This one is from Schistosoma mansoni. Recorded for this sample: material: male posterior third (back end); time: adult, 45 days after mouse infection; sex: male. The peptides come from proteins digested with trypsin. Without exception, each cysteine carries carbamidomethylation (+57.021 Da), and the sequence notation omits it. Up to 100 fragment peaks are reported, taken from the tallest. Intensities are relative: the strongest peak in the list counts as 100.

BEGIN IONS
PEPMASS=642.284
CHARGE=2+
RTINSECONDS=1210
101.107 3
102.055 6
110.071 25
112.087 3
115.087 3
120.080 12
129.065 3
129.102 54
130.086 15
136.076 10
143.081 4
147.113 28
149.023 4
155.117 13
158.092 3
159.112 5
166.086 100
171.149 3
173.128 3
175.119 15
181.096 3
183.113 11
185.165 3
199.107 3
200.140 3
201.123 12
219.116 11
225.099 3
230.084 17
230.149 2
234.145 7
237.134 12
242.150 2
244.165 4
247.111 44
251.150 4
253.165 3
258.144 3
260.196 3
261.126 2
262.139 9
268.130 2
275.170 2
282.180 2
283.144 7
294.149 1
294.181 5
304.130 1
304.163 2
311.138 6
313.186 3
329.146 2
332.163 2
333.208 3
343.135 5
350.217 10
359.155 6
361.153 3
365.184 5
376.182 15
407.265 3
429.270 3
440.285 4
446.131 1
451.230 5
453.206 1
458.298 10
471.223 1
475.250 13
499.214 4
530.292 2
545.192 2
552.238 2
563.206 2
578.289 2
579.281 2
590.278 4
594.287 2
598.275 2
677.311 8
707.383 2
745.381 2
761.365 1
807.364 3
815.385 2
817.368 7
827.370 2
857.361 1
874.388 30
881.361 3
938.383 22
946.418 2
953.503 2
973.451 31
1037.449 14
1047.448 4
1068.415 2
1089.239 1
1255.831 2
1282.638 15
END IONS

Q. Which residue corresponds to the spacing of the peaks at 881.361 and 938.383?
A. The distance between the peaks is 57.022, which fits the residue mass of glycine (G), 57.021.

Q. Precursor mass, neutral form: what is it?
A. Taking the proton mass 1.00728 off the m/z and then multiplying by 2 gives 1282.553 Da.

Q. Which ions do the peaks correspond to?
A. 147.113 y1, 262.139 y2, 376.182 y3, 475.250 y4, 590.278 y5, 677.311 y6, 881.361 y8, 938.383 y9, 1037.449 y10, 247.111 b2, 129.102 y1-H2O, 130.086 y1-NH3, 359.155 y3-NH3, 817.368 y8-CH4SO, 874.388 y9-CH4SO, 973.451 y10-CH4SO, 183.113 b2-CH4SO, 282.180 b3-CH4SO, 219.116 a2, 304.130 M[Oxidation]VG internal, 329.146 DVN internal, 361.153 M[Oxidation]VGG internal, 101.107 imm K

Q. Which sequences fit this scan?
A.
#1 VM[Oxidation]VGGM[Oxidation]SDVNDK, probability 0.99

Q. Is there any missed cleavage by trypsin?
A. No, none.

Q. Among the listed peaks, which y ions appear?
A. y1, y2, y3, y4, y5, y6, y8, y9 and y10.

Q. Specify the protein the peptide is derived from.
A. Aldehyde dehydrogenase (A0A3Q0KTF3), residues 307 to 318.